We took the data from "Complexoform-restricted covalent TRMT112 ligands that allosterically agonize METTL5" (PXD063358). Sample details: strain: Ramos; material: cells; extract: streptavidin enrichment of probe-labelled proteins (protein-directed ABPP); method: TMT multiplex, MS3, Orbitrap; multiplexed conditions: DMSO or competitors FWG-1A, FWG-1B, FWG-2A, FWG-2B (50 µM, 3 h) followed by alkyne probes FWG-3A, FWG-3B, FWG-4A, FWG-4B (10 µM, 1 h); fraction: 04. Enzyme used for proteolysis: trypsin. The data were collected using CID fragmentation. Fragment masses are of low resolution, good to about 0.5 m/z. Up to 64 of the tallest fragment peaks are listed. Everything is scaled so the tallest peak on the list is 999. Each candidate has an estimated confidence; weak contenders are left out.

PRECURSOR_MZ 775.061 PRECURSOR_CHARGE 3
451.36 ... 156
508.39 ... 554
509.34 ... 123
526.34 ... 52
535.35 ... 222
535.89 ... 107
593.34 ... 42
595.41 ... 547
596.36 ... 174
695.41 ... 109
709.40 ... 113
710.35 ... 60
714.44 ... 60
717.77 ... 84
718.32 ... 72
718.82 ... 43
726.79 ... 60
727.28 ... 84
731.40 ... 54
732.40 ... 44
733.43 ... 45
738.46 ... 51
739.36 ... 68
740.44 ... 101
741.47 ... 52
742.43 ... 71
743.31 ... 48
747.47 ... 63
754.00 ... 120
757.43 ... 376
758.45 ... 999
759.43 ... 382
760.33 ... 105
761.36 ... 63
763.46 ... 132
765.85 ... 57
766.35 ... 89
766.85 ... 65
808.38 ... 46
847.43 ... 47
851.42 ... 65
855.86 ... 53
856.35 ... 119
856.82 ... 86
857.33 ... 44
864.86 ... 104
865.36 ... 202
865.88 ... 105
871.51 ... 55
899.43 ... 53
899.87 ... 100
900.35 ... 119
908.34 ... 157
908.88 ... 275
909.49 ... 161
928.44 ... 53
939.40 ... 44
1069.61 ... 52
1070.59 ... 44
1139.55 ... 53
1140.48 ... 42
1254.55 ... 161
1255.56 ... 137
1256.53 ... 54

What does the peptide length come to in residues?
The peptide is 19 residues long.

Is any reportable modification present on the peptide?
Yes. Modification entry: a TMTpro tag on K19.

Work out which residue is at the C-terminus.
K (lysine).

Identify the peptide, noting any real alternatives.
THSVNGITEEADPTIYSGK[TMTpro] (99%)

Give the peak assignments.
y1 = 451.36 | y2 = 508.39 | y2 13C = 509.34 | y3 = 595.41 | b7 = 709.40 | b7 13C = 710.35 | b14^2 = 727.28 | y4-H2O = 740.44 | y11^2 = 757.43 | y4 = 758.45 | y4 13C = 759.43 | b16^2 = 865.36 | y5 = 871.51 | b17^2 = 908.88 | b9 = 939.40 | y7 = 1069.61 | y7 13C = 1070.59 | b11 = 1139.55 | b11 13C = 1140.48 | b12 = 1254.55 | b12 13C = 1255.56

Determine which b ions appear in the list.
b7, b9, b11, b12, b14, b16 and b17.

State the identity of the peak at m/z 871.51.
m/z 871.51: y5, the last 5 residues (IYSGK), charge 1+.

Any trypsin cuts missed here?
Count: 0.

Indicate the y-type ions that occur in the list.
y1, y2, y3, y4, y5, y7 and y11.